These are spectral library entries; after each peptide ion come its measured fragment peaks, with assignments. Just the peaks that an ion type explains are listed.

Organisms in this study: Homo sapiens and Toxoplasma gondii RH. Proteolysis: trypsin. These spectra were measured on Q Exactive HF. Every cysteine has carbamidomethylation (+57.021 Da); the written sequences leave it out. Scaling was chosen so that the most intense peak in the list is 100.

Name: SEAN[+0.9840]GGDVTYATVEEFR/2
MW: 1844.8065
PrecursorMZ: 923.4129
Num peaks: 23
175.120 1 y1
189.088 2 a2
217.083 4 b2
322.188 3 y2
345.105 4 internal N[+0.9840]GGD
451.233 3 y3
580.275 6 y4
614.209 1 b7-H2O
679.344 6 y5
780.392 20 y6
806.375 2 y15-H2O²⁺
833.421 1 y7-H2O
851.427 34 y7
996.473 3 y8-H2O
1014.494 48 y8
1097.533 6 y9-H2O
1115.539 100 y9
1214.606 37 y10
1329.644 14 y11
1386.660 26 y12
1443.680 22 y13
1558.703 28 y14
1629.742 9 y15
P(correct): 99%